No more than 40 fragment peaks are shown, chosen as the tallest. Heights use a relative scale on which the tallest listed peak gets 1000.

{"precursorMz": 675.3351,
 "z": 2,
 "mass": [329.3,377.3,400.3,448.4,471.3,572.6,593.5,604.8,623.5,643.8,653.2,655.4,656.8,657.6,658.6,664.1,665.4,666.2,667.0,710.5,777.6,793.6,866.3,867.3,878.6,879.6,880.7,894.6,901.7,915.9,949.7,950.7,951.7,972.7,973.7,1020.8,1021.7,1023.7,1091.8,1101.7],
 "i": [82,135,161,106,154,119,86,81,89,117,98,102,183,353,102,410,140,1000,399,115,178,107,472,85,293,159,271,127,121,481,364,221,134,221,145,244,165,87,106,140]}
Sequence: AAIAETEAEVM(ox)AK, 0.99
Chemical formula: C56H96N14O22S
Monoisotopic mass: 1348.6544 Da
Mass error: +0.9 ppm
Intensity explained: 22%
Bonds covered: 5 of 12
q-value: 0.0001
Ion assignments:
| m/z | ion |
|---|---|
| 593.5 | y5+ |
| 664.1 | y6+ |
| 793.6 | y7+ |
| 894.6 | y8+ |
| 1023.7 | y9+ |
| 666.2 | p-H2O++ |

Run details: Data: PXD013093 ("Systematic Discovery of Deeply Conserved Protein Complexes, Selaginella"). Source organism: Selaginella moellendorffii. Conditions of this sample: run type: fraction series; material: green tissue; extract: native protein extract, size exclusion chromatography; fraction: SEC fraction 20. enzyme=trypsin. MS instrument: Orbitrap Fusion Lumos. Fragments were measured at unit resolution, so match them within 0.5 m/z.